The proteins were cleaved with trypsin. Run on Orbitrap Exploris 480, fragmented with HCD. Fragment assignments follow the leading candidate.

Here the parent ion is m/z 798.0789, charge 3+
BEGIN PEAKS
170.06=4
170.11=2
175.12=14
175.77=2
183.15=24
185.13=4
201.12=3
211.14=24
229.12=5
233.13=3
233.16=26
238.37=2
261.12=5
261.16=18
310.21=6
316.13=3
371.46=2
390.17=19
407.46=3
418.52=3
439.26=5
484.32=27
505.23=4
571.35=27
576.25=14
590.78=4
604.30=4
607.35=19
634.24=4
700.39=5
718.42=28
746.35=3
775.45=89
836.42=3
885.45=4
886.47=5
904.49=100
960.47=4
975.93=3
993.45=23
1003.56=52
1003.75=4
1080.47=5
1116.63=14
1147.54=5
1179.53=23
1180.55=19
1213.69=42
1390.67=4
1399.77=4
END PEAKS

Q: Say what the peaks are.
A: y1+ 175.12, PL-CO internal 183.15, VE-CO internal 201.12, PL internal 211.14, VE internal 229.12, PY-CO internal 233.13, a2+ 233.16, PY internal 261.12, b2+ 261.16, PLV internal 310.21, EW internal 316.13, EPY internal 390.17, PLVE internal 439.26, y4+ 484.32, y5+ 571.35, PYEW internal 576.25, b5+ 604.30, y11++ 607.35, y12++ 700.39, y6+ 718.42, y7+ 775.45, y8-H2O+ 886.47, y8+ 904.49, b8+ 993.45, y9+ 1003.56, y10+ 1116.63, b9+ 1179.53, y11+ 1213.69, y12+ 1399.77

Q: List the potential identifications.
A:
#1 FLVDEPYEWPLVEGFSPLVR, probability 0.99

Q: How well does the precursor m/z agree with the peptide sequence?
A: Calculated m/z: 798.0790; error: -0.1 ppm.

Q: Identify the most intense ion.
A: The ion y8+ accounts for m/z 904.49: the last 8 residues (EGFSPLVR), charge 1+.

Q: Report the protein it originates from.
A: Glycosyl transferase, family 2 (Pden_0844, A1B0B2), residues 189 to 208.

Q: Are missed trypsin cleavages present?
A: Count: 0.